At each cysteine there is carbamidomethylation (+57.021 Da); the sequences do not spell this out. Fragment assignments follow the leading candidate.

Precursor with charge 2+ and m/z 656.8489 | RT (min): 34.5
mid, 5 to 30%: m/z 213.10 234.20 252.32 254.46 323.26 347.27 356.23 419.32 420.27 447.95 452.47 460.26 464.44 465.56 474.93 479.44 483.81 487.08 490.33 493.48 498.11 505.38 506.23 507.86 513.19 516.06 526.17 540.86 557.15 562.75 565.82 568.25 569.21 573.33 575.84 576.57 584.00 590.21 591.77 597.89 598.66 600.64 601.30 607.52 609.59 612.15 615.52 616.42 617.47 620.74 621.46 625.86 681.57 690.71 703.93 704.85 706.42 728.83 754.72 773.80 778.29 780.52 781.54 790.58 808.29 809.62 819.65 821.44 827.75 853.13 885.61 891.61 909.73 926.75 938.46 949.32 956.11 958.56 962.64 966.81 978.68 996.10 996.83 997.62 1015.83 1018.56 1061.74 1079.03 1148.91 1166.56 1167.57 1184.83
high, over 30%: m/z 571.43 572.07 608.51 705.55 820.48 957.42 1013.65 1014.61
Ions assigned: y11++ (572.07), y10+ (1014.61), y7+ (705.55), y8+ (820.48), y9+ (957.42), b6+ (608.51), y5+ (505.38), y10++ (507.86), b5+ (493.48), y8+ 13C (821.44), y9+ 13C (958.56), b4+ (356.23), b12+ (1166.56), b6+ 13C (609.59), y6-NH3+ (617.47), b11-H2O+ (1061.74), y2+ (234.20), y5+ 13C (506.23), y7+ 13C (706.42), y9++ (479.44), a8+ (780.52), b8-H2O+ (790.58), y3+ (347.27)
Proposed sequence: GLKGHDAQ[Deamidated]GTLSK
How sure: high, 95%
Modifications: deamidation on Q8; Chemical formula: C55H93N17O20; Calculated monoisotopic mass: 1311.6783 Da; Precursor mass error: +3.8 ppm; Intensity explained: 44%; Cleavages seen: 9 of 12; Protein: Myelin basic protein (MBP, P02687); Protein positions: 139-151; Protein's organism: Bos taurus; Neutral mass: 1311.683 Da

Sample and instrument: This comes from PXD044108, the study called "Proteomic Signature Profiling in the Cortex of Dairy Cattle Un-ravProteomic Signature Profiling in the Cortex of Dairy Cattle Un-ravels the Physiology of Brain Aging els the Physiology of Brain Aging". Organism: Bos taurus. Experimental condition: material: brain cortex; health: healthy; treatment: adult (7-12 years). The digesting enzyme was trypsin. The instrument in this experiment was LTQ Orbitrap; ions were fragmented by CID. Expect fragment mass errors of up to 0.5 m/z.